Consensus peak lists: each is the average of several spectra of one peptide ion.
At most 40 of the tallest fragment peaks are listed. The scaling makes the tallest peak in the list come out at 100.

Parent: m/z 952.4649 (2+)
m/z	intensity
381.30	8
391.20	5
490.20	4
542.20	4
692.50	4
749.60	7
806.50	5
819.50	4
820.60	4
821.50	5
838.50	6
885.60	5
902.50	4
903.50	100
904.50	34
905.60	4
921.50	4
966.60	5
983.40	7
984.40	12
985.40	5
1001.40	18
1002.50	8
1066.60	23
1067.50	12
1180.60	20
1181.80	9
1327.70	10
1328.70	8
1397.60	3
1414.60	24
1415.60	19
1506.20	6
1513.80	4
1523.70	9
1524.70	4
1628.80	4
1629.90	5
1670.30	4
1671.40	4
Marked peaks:
381.30 → y3 +FSK
692.50 → y6 +PTI
749.60 → y7 +G
806.50 → y8 +G
903.50 → y9 +P
1066.60 → y10 +Y
1180.60 → y11 +N
1327.70 → y12 +F
1414.60 → y13 +S
1513.80 → y14 +V
1628.80 → y15 +D
391.20 → b3 +FQD
490.20 → b4 +V
838.50 → b7 +SFN
1001.40 → b8 +Y
1523.70 → b14
885.60 → y9-H2O
821.50 → b7-NH3
983.40 → b8-H2O
984.40 → b8-NH3
904.50 → y9 M+1
985.40 → b8-NH3 M+1
1002.50 → b8 M+1
1067.50 → y10 M+1
1328.70 → y12 M+1
1415.60 → y13 M+1
1524.70 → b14 M+1
1629.90 → y15 M+1
Match: FQDVSFNYPGGPTIFSK - very high
Modifications: none | Share of listed intensity explained: 87% | Cleavages seen: 11 of 16 | Protein match: Uncharacterized ABC transporter ATP-binding protein C825.01 (SPCC825.01, Q9USH9) | Location: 596-612 | Residues whose order the peaks leave open: F1-Q2, P12-I14, F15-K17

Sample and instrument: Organism of origin: Schizosaccharomyces pombe. Which fragmentation method? CID. Expect fragment mass errors of up to 0.5 m/z.